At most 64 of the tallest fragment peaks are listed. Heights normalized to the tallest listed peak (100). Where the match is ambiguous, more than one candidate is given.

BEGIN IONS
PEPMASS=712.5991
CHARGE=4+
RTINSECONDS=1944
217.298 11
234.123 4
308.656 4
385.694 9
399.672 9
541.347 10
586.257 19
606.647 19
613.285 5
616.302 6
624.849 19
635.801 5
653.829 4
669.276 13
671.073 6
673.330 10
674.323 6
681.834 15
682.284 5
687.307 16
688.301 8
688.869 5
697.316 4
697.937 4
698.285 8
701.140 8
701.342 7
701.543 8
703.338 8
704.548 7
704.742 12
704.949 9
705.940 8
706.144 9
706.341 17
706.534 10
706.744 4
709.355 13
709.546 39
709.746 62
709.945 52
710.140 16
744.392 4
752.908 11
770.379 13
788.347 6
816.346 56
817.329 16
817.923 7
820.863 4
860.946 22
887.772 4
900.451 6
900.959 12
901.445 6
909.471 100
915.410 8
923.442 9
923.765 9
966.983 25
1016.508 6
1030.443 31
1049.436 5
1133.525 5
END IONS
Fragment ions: y10^2 = 624.85; y11^2 +Q = 688.87; y12^2 +Q = 752.91; y14^2 +SE = 860.95; y15^2 +P = 909.47; y15^3 = 606.65; y16^2 +D = 966.98; y17^2 +V = 1016.51; b6 = 586.26; b7 +T = 687.31; b8 +E = 816.35; b9 +V = 915.41; b10 +D = 1030.44; b19^3 = 697.32; y12-NH3^2 = 744.39; y15-NH3^2 = 900.96; b8-H2O^2 = 399.67; a8 = 788.35
Top hit: REGAGDTEVDPSEQQPQQHNLSLRR 90%
PTMs: none
Calculated monoisotopic mass: 2846.3656 Da
Precursor error: +0.6 ppm
Share of listed intensity explained: 42%
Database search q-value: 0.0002
From protein: Death-inducer obliterator 1 (Dido1, Q8C9B9)
Residues: 37-61
Organism: Mus musculus
Observed mass: 2846.367 Da
Residues whose order the peaks leave open: R1-D6, S12-E13, P16-H19, N20-R25

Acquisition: Species of origin: Mus musculus. Sample conditions: strain: NRAS-mutated mouse melanoma cells; material: cultured melanoma cells; medium: HAM F-12 with 10% fetal bovine serum; extract: anti-ARAF immunoprecipitation, on-bead tryptic digest. Digestion was done with trypsin. Data were collected with HCD fragmentation on Q Exactive HF-X.